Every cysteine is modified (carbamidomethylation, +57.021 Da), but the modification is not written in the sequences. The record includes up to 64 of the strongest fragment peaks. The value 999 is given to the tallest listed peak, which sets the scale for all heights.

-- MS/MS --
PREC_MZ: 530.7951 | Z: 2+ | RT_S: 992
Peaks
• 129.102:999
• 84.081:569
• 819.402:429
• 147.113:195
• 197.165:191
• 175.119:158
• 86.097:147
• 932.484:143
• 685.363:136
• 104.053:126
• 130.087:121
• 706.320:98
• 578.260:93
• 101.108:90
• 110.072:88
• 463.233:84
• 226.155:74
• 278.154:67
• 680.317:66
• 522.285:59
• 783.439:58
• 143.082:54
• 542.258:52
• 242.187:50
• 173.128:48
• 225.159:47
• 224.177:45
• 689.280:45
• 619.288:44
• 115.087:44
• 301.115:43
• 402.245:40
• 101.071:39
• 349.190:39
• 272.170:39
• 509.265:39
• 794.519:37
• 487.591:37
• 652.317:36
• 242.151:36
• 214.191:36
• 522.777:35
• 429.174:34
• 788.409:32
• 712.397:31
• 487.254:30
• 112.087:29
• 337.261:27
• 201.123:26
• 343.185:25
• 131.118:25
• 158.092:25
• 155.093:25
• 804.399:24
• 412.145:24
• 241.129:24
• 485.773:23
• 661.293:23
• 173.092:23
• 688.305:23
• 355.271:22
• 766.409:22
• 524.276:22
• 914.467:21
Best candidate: KILQDNAMK
Probability correct: 99%
PTMs: none
Precursor mass error: +0.9 ppm
Explained intensity: 69%
Cleavages seen: 8 of 8
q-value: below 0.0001
Observed mass: 1059.576 Da
Order not fixed by the main ion series: none
Fragment matches: 147.113 = y1 +K, 278.154 = y2 +M, 349.190 = y3 +A, 463.233 = y4 +N, 578.260 = y5 +D, 706.320 = y6 +Q, 819.402 = y7 +L, 932.484 = y8 +I, 242.187 = b2 +KI, 355.271 = b3 +L, 712.397 = b6 +QDN, 783.439 = b7 +A, 129.102 = y1-18, 130.087 = y1-17, 688.305 = y6-18, 224.177 = b2-18, 225.159 = b2-17, 337.261 = b3-18, 766.409 = b7-17, 101.108 = a1, 214.191 = a2, 522.285 = precursor-17^2+, 301.115 = int DNA, 429.174 = int QDNA, 84.081 = imm(K-17), 86.097 = imm(L/I), 101.071 = imm(Q), 104.053 = imm(M)

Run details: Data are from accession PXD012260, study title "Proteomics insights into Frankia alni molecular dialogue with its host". The material is from Frankia alni ACN14a. Digested with trypsin. The mass spectrometer was Q Exactive.